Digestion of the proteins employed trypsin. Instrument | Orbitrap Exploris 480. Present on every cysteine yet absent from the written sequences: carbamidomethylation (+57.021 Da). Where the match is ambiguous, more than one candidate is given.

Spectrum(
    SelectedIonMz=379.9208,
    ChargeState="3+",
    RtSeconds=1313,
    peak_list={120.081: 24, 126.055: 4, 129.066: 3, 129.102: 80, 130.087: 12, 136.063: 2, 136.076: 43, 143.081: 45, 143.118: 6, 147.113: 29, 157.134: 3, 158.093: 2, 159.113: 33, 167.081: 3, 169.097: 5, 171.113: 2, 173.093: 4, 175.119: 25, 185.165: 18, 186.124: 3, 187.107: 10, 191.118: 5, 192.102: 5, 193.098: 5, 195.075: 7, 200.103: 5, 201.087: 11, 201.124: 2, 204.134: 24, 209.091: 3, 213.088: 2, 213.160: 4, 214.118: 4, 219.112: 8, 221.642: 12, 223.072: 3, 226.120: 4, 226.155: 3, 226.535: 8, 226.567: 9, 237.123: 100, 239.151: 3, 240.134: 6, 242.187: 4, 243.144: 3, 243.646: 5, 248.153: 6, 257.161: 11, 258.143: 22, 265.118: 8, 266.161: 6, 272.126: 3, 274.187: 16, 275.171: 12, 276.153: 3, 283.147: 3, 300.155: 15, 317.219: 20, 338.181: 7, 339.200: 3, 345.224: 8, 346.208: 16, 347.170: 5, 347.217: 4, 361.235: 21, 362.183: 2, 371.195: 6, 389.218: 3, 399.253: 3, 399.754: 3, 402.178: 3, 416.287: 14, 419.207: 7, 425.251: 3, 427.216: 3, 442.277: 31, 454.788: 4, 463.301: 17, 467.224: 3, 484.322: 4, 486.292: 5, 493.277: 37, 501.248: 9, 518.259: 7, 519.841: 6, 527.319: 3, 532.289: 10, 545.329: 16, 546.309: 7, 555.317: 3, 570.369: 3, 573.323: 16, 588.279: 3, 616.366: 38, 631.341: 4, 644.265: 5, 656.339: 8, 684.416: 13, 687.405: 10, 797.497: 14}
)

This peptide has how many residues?
The peptide has 10 residues.

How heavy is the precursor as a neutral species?
Subtract 1.00728 from the m/z and multiply the result by 3: 1136.741 Da.

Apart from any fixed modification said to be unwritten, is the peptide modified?
No, none to report.

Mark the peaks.
158.09 → y1-NH3
175.12 → y1
185.17 → a2
213.16 → b2
221.64 → y4 2+
257.16 → y2-NH3
274.19 → y2
345.22 → y3
399.25 → y7 2+
425.25 → y4-NH3
442.28 → y4
454.79 → y8-NH3 2+
463.30 → y8 2+
519.84 → y9 2+
570.37 → y5
684.42 → y6
797.50 → y7

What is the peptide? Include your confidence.
VLKLNKPAVR
Estimated probability: 99%

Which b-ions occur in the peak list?
b2.

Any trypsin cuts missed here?
Count: 1. Location: after K3.

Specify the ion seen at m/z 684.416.
At m/z 684.416: y6, corresponding to the last 6 residues (NKPAVR), charge 1+.

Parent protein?
GTPase (Ferpe_0985, H9UC52), residues 410 to 419.